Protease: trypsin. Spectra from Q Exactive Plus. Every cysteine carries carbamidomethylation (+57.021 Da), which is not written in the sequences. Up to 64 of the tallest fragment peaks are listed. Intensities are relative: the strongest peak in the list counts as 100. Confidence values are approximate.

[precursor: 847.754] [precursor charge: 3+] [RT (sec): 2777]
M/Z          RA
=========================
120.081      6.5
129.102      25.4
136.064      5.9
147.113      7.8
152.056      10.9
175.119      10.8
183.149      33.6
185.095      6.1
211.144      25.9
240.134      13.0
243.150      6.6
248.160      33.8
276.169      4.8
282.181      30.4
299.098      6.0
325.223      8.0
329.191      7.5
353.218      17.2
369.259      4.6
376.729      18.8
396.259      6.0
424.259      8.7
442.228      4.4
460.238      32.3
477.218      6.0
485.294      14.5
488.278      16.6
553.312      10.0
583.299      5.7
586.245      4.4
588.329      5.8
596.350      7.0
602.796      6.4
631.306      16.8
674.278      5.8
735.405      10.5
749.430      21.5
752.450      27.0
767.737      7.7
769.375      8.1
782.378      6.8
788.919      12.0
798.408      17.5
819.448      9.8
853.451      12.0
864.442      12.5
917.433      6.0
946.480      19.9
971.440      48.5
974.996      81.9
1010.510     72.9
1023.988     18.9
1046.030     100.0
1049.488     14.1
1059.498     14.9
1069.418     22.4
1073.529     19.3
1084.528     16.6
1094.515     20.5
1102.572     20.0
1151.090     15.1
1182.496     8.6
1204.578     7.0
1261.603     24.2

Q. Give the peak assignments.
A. y(1) at 175.119, y(4) at 485.294, y(4)^2 at 243.150, y(7) at 752.450, y(7)^2 at 376.729, y(10) at 1073.529, y(21)^2 at 1023.988, y(22)^2 at 1059.498, b(3) at 240.134, b(4) at 353.218, b(5) at 424.259, y(10)-H3PO4^2 at 488.278, y(17)-H3PO4^2 at 788.919, y(18)-H3PO4^2 at 853.451, y(20)-H3PO4^2 at 946.480, y(21)-H3PO4^2 at 974.996, y(22)-H3PO4^2 at 1010.510, y(23)-H3PO4^2 at 1046.030, y(24)-H3PO4^2 at 1102.572, y(25)-H3PO4^2 at 1151.090, a(4) at 325.223, a(5) at 396.259, PL-CO internal at 183.149, PL internal at 211.144, APL internal at 282.181

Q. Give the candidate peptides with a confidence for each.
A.
- AAPLAAGGEEAAATTSVPGS(+79.97)PGLPGRR (0.99)

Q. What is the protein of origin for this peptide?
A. Leucine-rich repeat and calponin homology domain-containing protein 4 (LRCH4, O75427), residues 6 to 32.

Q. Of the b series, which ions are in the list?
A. b3, b4 and b5.

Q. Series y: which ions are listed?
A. y1, y4, y7, y10, y21 and y22.

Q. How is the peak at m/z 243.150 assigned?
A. The peak at m/z 243.150 is y(4)^2: the last 4 residues (PGRR), charge 2+.